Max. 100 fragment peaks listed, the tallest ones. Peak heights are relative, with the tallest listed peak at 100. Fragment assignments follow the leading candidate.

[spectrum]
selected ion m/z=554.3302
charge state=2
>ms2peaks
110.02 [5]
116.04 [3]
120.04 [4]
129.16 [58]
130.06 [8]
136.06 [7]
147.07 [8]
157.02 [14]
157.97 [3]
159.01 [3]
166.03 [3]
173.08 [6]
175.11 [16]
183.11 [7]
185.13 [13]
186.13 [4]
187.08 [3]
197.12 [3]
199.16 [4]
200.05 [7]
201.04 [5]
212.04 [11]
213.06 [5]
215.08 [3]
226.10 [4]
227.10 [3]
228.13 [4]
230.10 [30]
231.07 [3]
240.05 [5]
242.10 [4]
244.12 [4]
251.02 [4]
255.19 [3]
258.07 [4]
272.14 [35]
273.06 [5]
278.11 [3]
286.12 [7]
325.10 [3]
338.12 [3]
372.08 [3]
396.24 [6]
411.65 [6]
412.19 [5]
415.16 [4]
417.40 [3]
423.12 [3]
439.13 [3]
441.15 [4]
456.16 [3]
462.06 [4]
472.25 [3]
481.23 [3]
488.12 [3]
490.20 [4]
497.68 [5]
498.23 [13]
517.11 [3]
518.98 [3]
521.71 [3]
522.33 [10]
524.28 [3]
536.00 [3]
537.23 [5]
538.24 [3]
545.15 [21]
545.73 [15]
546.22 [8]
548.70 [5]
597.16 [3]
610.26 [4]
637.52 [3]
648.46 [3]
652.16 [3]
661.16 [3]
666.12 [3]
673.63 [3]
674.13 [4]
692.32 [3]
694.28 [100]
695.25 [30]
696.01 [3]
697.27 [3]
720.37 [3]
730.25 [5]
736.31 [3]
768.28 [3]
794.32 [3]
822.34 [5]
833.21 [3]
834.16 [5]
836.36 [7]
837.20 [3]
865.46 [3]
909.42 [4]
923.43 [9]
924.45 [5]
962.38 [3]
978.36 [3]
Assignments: 175.11 = y1; 272.14 = y2; 498.23 = y4; 694.28 = y6; 923.43 = y8; 185.13 = b2; 286.12 = b3; 610.26 = b6; 836.36 = b8; 481.23 = y4-NH3; 396.24 = b4-H2O; 157.02 = a2 or y1-H2O; 545.15 = precursor-H2O++; 695.25 = y6 M+1; 837.20 = b8 M+1; 924.45 = y8 M+1
Best hit: ALTKPVPEPR (very high, 99%)
Molecular formula: C50H86N14O14 | Mass error: +1.0 ppm | Backbone bonds with an ion: 6 of 9 | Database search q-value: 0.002 | Protein match: Isoform C of Fibulin-1 (FBLN1, P23142-4) | Specificity: one end was not made by the enzyme

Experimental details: The material is from Homo sapiens. The sample: material: cervical cytology cells (ThinPrep liquid-based sample); method: Orbitrap Fusion Lumos, DDA. Proteolytic enzyme: trypsin. Fragment masses are of low resolution, good to about 0.5 m/z.